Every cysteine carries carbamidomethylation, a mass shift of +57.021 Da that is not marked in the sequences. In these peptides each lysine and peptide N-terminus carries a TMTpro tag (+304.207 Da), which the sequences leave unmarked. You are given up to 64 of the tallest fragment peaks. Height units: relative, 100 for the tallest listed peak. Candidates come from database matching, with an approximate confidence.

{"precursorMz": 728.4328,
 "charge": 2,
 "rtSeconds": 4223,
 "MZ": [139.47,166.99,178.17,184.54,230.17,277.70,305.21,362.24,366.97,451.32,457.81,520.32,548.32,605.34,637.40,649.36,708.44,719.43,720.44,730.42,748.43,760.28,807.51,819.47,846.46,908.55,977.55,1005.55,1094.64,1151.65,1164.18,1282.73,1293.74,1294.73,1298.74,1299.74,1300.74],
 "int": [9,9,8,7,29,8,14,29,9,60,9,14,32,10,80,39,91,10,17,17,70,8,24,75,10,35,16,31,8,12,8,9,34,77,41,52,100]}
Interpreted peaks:
mz,ion
305.21,intact tag
362.24,b1
451.32,y1
520.32,a2
548.32,b2
637.40,y2
649.36,b3
708.44,y3
719.43,prec-H2O 2+
720.44,a4
730.42,b4-H2O
748.43,b4
807.51,y4
819.47,b5
908.55,y5
977.55,a6
1005.55,b6
1094.64,y6
Best match: GWTVAWK 0.99
Modified residues: only the fixed ones
Elemental formula: C58[13C]14H108N12[15N]4O15
Calculated monoisotopic mass: 1454.8531 Da
Mass error: -1.4 ppm
Bond coverage: 6 of 6
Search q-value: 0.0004
Protein match: Streptavidin (P22629)
Residues: 98-104
Organism: Streptomyces avidinii
Measured neutral mass: 1454.851 Da
Termini: one end was not made by the enzyme

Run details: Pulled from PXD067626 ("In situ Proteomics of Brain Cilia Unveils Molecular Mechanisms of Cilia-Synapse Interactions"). Sample origin: Mus musculus. The proteins underwent trypsin digestion. Fragmentation: HCD.